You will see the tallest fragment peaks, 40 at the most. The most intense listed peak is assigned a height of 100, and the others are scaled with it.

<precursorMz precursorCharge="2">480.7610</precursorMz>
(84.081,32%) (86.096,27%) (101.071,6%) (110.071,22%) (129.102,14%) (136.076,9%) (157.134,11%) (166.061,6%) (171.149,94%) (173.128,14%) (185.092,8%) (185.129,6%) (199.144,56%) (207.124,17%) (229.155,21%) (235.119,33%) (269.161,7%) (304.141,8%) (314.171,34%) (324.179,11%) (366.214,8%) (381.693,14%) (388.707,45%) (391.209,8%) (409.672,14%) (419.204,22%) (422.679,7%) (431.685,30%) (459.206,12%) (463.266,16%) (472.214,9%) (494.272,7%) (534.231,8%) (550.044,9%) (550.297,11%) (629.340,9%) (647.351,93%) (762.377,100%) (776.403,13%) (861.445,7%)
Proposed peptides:
* VVDPSPHPL [almost certain]
PTMs: none
Chemical formula: C44H69N11O13
Precursor mass error: -0.2 ppm
Explained intensity: 69%
Bonds covered: 7 of 8
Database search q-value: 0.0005
Source protein: Basic leucine zipper transcriptional factor ATF-like 2 (BATF2, Q8N1L9)
Order not fixed by the main ion series: P8-L9
Fragment matches:
229.16: y2
366.21: y3
463.27: y4
550.30: y5
647.35: y6
324.18: y6(2+)
762.38: y7
381.69: y7(2+)
861.45: y8
199.14: b2
314.17: b3
629.34: y6-H2O
171.15: a2
185.09: internal-PS
207.12: internal-PH-CO
235.12: internal-PH
419.20: internal-PSPH
86.10: imm. L/I
110.07: imm. H

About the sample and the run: Sample: Homo sapiens. Sample details: run type: fraction series; strain: SK-N-MC expressing HLA-A*02:01; material: cells; health: Ewing sarcoma; treatment: interferon gamma; dose: 100 IU/mL; time: 24 h; extract: HLA class I peptides (bb7.2 immunoprecipitation); fraction: 4. Proteolytic digestion was not part of the sample preparation. Instrument: Orbitrap Fusion; fragmentation: HCD.